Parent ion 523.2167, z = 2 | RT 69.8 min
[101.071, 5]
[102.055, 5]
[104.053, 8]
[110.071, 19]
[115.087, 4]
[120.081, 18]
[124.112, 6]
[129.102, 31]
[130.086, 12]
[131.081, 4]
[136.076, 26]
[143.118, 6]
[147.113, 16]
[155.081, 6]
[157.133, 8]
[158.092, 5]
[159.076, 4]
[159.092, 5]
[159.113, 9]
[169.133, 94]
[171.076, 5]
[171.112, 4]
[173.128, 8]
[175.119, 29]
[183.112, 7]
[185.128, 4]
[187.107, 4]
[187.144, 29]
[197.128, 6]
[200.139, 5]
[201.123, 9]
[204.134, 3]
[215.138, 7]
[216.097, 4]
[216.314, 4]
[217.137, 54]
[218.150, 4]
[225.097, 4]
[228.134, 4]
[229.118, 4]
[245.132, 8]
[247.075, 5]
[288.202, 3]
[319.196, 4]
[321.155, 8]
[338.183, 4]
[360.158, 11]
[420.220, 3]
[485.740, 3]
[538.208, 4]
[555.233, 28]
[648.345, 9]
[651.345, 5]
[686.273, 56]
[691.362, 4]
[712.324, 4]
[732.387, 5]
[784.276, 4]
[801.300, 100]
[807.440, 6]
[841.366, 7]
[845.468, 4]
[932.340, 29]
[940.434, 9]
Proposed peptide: LMDMGC(cam)YR - 0.99
Chemical formula: C42H68N12O13S3
Theoretical neutral mass: 1044.4191 Da
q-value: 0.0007
Observed mass: 1044.419 Da
Peak assignments: 801.300 y6; 686.273 y5; 217.137 a2; 932.340 y7; 175.119 y1; 555.233 y4; 136.076 immonium Y; 360.158 b3; 321.155 y2-NH3; 104.053 immonium M; 245.132 b2; 247.075 MD internal; 158.092 y1-NH3; 784.276 y6-NH3; 338.183 y2; 538.208 y4-NH3

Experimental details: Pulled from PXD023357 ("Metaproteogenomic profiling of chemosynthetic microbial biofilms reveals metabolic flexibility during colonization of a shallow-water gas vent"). Conditions of this sample: organism: microbial mat metagenome (Epsilon- and Gammaproteobacteria); material: filamentous microbial biofilm; setting: shallow-water marine gas vent, about 3 m depth; extract: total protein, Laemmli buffer and urea, in-gel trypsin digest; method: label-free nanoLC-MS/MS, C18, Q Exactive HF, data-dependent acquisition. The proteins had been digested by trypsin.